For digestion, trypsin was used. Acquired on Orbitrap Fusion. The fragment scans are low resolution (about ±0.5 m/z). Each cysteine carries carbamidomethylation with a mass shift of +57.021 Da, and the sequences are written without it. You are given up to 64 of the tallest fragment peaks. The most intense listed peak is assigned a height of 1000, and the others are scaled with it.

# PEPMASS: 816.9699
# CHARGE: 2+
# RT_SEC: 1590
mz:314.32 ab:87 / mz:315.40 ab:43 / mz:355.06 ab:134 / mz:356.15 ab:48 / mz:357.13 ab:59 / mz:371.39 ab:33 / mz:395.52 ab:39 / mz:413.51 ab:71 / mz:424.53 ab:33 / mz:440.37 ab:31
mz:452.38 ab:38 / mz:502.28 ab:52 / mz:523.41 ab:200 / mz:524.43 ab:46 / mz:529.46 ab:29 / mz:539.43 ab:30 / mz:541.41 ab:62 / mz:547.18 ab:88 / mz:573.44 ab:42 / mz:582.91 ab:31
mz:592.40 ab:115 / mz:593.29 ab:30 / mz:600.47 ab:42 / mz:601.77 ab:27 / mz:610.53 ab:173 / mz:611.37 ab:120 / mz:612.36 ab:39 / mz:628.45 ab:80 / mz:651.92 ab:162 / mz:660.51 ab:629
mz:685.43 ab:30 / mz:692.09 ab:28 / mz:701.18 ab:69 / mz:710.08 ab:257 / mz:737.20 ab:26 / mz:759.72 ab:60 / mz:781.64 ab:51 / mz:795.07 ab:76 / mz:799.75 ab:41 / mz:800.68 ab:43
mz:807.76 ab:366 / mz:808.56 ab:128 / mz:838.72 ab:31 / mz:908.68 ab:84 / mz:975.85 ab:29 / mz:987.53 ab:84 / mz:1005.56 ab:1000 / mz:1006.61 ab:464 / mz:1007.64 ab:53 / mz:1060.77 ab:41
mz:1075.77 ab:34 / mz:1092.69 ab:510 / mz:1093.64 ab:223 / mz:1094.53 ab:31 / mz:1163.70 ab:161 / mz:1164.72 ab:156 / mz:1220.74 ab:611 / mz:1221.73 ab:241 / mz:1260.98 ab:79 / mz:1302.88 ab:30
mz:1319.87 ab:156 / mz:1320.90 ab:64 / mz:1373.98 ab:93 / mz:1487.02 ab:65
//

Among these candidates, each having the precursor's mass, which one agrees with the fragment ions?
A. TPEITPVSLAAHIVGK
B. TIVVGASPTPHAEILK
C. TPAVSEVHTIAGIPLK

Choice B (TIVVGASPTPHAEILK). Tally of matched b and y ions: 2 for A, 21 for B and 5 for C.

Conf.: confident
Matched peaks: y4 = 502.28 | y5 = 573.44 | y8 = 908.68 | y9 = 1005.56 | y10 = 1092.69 | y10^2 = 547.18 | y11 = 1163.70 | y12 = 1220.74 | y13 = 1319.87 | y13^2 = 660.51 | y14^2 = 710.08 | b3 = 314.32 | b4 = 413.51 | b6 = 541.41 | b7 = 628.45 | b11 = 1060.77 | b14 = 1373.98 | b15 = 1487.02 | y9-18 = 987.53 | y10-17 = 1075.77 | y13-17 = 1302.88 | b4-18 = 395.52 | b5-18 = 452.38 | b6-18 = 523.41 | b7-18 = 610.53 | a7 = 600.47 | b6-18 13C = 524.43 | y9 13C = 1006.61 | y10 13C = 1093.64 | y12 13C = 1221.73 | y13 13C = 1320.90